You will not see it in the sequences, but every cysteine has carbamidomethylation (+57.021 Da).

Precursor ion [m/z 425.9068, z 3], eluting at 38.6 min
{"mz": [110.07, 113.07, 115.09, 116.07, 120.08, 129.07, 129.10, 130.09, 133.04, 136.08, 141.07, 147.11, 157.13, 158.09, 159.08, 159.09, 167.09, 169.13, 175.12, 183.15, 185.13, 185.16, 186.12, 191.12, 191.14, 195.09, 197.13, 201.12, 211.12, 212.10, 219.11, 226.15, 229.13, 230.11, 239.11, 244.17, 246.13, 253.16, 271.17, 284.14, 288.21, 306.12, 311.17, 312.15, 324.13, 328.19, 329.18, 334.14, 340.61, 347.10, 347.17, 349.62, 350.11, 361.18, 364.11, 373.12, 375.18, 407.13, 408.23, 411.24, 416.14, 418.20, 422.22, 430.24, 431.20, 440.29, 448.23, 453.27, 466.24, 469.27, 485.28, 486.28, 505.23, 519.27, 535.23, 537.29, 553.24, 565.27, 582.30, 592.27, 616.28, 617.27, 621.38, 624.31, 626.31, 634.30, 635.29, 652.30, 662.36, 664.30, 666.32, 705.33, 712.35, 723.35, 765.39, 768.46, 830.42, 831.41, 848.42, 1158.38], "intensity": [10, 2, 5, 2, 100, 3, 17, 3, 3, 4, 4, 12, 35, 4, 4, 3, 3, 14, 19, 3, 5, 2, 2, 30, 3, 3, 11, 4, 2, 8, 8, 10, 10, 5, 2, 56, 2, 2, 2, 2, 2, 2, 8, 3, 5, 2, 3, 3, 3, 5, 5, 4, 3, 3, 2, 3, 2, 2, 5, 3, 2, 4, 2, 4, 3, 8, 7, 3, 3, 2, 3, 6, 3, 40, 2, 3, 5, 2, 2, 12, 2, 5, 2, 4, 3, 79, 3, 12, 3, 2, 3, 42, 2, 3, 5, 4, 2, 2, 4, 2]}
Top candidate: ALGEHTQVPVPK
Probability correct: 98%
Explained intensity: 21%
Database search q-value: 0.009
Observed mass: 1274.699 Da
Residues the ladder does not order: A1-L2, G3-E4, T6-V8, P9-V10
Fragment annotation:
imm H: 110.07
y1-H2O: 129.10
y1-NH3: 130.09
y1: 147.11
a2: 157.13
b2: 185.13
y2-H2O: 226.15
y2: 244.17
y4: 440.29
y8²⁺: 453.27
y10-H2O²⁺: 537.29
y7: 768.46
Looks chimeric with: FADACLR, 2+, precursor 426.71. Ions: y1 175.12, b2 219.11, b3 334.14, y3 448.23, y4 519.27, y5 634.30, y6 705.33

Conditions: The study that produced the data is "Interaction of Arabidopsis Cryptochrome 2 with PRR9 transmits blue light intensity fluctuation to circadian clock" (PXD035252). The sample originates from Arabidopsis thaliana. Sample conditions: genotype: PRR9:PRR9-GFP transgenic; material: seedlings; treatment: blue light 40 µmol m-2 s-1; time: 5 h blue light from ZT0 (ZT5); medium: MS medium with 3% sucrose; extract: GFP-Trap immunoprecipitation of PRR9-GFP, on-bead trypsin digest. Cleaved with trypsin. Acquired on Orbitrap Fusion Lumos with HCD.